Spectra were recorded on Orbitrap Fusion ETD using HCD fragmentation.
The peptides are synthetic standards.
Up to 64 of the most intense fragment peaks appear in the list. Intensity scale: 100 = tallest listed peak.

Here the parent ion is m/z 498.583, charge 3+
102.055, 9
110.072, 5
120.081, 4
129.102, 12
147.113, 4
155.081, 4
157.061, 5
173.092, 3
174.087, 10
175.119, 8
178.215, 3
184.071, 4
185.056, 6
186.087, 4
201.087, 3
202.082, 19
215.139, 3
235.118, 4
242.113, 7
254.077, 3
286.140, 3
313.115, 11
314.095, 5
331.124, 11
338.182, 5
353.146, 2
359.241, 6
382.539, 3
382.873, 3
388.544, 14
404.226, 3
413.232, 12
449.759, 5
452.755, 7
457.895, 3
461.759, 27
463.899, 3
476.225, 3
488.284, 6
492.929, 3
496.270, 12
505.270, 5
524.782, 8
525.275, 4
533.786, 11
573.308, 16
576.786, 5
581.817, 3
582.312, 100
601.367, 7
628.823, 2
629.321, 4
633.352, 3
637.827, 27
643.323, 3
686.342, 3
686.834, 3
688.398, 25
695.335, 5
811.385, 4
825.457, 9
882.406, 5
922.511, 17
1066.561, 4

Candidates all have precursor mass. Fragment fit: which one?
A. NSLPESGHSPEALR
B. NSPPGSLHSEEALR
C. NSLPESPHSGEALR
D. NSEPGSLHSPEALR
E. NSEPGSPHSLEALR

Answer: E (NSEPGSPHSLEALR).

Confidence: 99%
Ion assignments:
102.055,immonium E
110.072,immonium H
155.081,int(PG)
173.092,int(EA-CO)
174.087,a2
175.119,y1
184.071,b2-H2O
185.056,b2-NH3
201.087,int(EA)
202.082,b2
235.118,int(PH)
242.113,int(PGS)
313.115,b3-H2O
314.095,b3-NH3
331.124,b3
338.182,int(HSL)
359.241,y3
388.544,y11^3+
404.226,y7-H2O^2+
413.232,y7^2+
452.755,y8-H2O^2+
461.759,y8^2+
476.225,int(PGSPH)
488.284,y4
496.270,y9-H2O^2+
505.270,y9^2+
524.782,y10-H2O^2+
525.275,y10-NH3^2+
533.786,y10^2+
573.308,y11-H2O^2+
582.312,y11^2+
601.367,y5
637.827,y12-H2O^2+
688.398,y6
825.457,y7
922.511,y8
1066.561,y10